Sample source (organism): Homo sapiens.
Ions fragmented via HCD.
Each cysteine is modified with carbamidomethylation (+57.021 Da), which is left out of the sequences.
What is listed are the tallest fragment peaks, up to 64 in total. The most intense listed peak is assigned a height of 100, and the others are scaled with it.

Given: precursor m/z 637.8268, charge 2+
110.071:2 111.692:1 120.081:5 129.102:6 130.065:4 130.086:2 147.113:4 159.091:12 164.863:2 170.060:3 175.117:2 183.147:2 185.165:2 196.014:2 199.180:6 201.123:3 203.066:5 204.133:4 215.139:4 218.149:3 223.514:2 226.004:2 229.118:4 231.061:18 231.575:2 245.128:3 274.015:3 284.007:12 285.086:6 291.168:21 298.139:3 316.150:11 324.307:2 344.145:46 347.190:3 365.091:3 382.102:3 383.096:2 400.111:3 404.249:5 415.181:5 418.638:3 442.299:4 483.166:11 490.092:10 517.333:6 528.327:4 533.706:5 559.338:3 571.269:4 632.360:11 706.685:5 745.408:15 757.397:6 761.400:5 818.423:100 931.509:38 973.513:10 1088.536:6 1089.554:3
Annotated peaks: 147.113: y1 +K, 204.133: y2 +G, 291.168: y3 +S, 404.249: y4 +L, 517.333: y5 +L, 632.360: y6 +D, 761.400: y7 +E, 818.423: y8 +G, 931.509: y9 +L, 231.061: b2 +DD, 344.145: b3 +L, 129.102: y1-H2O, 130.086: y1-NH3, 203.066: a2, 316.150: a3, 201.123: LS internal, 229.118: DL internal, 415.181: LGED internal
Call: DDLLGEDLLSGK
Confidence: 99%
Modifications: none
Formula: C54H91N13O22
Calculated mass: 1273.6402 Da
Bonds covered: 10 of 11
Protein match: RNA-binding protein 33 (RBM33, Q96EV2)
Taxon: Homo sapiens
Neutral mass: 1273.639 Da